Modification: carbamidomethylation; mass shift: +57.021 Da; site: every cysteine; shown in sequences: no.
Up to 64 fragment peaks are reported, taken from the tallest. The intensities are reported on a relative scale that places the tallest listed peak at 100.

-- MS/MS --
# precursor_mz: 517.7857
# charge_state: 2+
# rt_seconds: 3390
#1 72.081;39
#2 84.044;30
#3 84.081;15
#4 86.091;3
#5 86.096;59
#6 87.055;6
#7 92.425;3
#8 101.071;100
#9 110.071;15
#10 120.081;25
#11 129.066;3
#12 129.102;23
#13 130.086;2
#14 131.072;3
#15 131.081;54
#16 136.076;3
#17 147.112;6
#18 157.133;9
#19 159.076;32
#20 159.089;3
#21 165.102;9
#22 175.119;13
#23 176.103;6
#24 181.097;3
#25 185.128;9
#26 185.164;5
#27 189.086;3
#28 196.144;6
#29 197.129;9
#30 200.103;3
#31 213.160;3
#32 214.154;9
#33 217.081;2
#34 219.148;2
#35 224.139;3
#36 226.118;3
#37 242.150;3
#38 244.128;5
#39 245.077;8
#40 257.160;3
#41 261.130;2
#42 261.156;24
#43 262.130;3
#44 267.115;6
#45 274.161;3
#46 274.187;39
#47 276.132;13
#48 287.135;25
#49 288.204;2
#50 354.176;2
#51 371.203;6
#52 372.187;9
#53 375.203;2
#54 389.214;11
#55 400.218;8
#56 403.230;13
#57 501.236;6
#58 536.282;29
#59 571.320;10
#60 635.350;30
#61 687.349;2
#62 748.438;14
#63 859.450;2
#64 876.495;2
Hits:
1. SAQIVFQNK (high)
Mods: none
Elemental formula: C46H75N13O14
Theoretical neutral mass: 1033.5556 Da
Precursor error: +1.2 ppm
Intensity explained: 74%
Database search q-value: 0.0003
Taxon: Helicobacter pylori
Assignments:
m/z 72.08: Imm-V
m/z 84.04: Imm-Q-NH3
m/z 84.08: Imm-K-NH3
m/z 86.10: Imm-L/I
m/z 87.06: Imm-N
m/z 101.07: Imm-Q
m/z 120.08: Imm-F
m/z 129.10: y(1)-H2O
m/z 130.09: y(1)-NH3
m/z 131.08: a(2)
m/z 147.11: y(1)
m/z 159.08: b(2)
m/z 185.16: int. IV-CO
m/z 200.10: int. AQ
m/z 213.16: int. IV
m/z 214.15: int. QI-CO
m/z 242.15: int. QI
m/z 244.13: y(2)-NH3
m/z 261.16: y(2)
m/z 276.13: int. FQ
m/z 287.14: b(3)
m/z 371.20: y(3)-H2O
m/z 372.19: y(3)-NH3
m/z 375.20: int. VFQ
m/z 389.21: y(3)
m/z 400.22: b(4)
m/z 536.28: y(4)
m/z 635.35: y(5)
m/z 748.44: y(6)
m/z 876.50: y(7)

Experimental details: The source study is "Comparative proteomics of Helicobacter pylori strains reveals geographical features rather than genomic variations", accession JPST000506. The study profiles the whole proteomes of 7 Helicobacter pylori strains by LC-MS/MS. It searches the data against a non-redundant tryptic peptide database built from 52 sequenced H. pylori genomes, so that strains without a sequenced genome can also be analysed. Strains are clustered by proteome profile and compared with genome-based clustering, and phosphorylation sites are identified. Sample details: organism: Helicobacter pylori. Proteins were subjected to digestion with trypsin.